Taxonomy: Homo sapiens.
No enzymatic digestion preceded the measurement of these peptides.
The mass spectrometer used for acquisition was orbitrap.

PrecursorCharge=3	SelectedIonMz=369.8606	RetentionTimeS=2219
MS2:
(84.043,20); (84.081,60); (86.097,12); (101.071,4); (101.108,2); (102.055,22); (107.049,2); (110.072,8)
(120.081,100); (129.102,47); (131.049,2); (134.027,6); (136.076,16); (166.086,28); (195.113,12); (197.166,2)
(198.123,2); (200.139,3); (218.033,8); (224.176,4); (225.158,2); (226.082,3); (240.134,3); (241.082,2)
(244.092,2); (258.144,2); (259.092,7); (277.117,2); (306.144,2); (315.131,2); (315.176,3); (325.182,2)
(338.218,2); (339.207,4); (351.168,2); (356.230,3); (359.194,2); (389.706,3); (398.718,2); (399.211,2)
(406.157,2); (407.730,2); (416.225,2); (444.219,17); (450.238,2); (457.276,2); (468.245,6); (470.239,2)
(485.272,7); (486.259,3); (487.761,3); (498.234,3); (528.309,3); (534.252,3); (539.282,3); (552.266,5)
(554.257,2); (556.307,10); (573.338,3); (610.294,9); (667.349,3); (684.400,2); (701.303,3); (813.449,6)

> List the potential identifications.
KLNEAKEEF (confidence 99%)

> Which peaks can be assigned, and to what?
84.081	K-NH3 immonium
86.097	L/I immonium
101.108	a1
102.055	E immonium
120.081	F immonium
166.086	y1
224.176	b2-H2O
225.158	b2-NH3
277.117	y2-H2O
315.131	internal NEA
338.218	b3-H2O
339.207	b3-NH3
356.230	b3
398.718	b7-NH3 2+
406.157	y3-H2O
457.276	a4
468.245	b4-NH3
485.272	b4
534.252	y4-H2O
539.282	b5-NH3
552.266	y4
556.307	b5
684.400	b6
813.449	b7

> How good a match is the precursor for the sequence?
Computed m/z 369.8609, giving -0.7 ppm error.

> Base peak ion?
The signal at m/z 120.081 is annotated F immonium: the immonium ion of phenylalanine.

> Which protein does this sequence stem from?
Platelet-activating factor acetylhydrolase IB subunit beta (PAFAH1B1, P43034), residues 71 to 79.